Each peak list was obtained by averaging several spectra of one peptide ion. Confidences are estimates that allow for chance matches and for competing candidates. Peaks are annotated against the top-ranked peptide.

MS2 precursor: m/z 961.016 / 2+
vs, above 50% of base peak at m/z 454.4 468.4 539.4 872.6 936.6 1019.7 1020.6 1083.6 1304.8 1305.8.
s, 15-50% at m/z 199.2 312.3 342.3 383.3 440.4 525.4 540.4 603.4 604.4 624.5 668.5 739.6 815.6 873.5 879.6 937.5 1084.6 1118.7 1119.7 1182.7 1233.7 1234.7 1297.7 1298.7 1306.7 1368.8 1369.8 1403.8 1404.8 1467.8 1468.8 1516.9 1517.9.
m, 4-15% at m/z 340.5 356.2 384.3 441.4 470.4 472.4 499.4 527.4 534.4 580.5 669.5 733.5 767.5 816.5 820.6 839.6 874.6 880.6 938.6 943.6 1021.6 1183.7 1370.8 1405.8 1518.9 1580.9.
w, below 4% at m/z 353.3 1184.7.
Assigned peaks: y5 at 603.4, y7 at 879.6, y8 at 936.6, y9 at 1083.6, y10 at 1182.7, y11 at 1297.7, y12 at 1368.8, y13 at 1467.8, y14 at 1580.9, b5 at 454.4, b7 at 624.5, b8 at 739.6, b9-H2O at 820.6, b15-H2O at 1468.8, a6 at 525.4, y5 iso1 at 604.4, y7 iso1 at 880.6, y8 iso1 at 937.5, y9 iso1 at 1084.6, y10 iso1 at 1183.7, y11 iso1 at 1298.7, y12 iso1 at 1369.8
Top hit: AAVVLVADVFGFEAPIM(+15.99)R
Confidence in the match: 99%
Modified residues: oxidation on M17; Explained intensity: 36%; Stretches of unproven order: A1-V4, F12-E13, A14-R18

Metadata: The sample derives from Zea mays. MS2 fragmentation method: HCD. MS2 resolution: low (0.5 m/z tolerance).